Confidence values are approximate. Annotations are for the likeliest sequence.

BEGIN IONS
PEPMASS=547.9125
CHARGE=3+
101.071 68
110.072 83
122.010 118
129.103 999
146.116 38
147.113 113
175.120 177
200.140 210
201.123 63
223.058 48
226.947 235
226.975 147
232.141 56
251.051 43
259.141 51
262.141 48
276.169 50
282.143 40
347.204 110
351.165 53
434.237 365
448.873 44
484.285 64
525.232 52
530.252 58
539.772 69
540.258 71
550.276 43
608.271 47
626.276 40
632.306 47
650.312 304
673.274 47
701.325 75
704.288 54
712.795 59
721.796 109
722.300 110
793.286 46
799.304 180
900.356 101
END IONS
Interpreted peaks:
* 175.120 = y1
* 276.169 = y2
* 347.204 = y3
* 434.237 = y4
* 650.312 = y6
* 799.304 = y7
* 900.356 = y8
* 673.274 = y13^2
* 721.796 = y14^2
* 200.140 = b2
* 259.141 = y2-17
* 632.306 = y6-18
* 712.795 = y14-18^2
* 232.141 = b5-18^2
* 282.143 = int PPS
* 722.300 = y14^2 M+1
Assignment: AKPPSSSSTC(mmts)TDSATR
Est. probability: 99%
Also possible: none
Modifications: methylthio (MMTS) blocking on C10
Molecular formula: C63H108N20O27S2
Theoretical neutral mass: 1640.7134 Da
Cleavages seen: 9 of 15
Source protein: Dysbindin (DTNBP1, Q96EV8)
Protein's organism: Homo sapiens
Order not shown by the fragments: A1-K2, P4-S8, T11-D12

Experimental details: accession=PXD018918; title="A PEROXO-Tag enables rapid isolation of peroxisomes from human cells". The sample derives from Homo sapiens. The peptides come from proteins digested with trypsin. The peptides were measured on Q Exactive HF-X.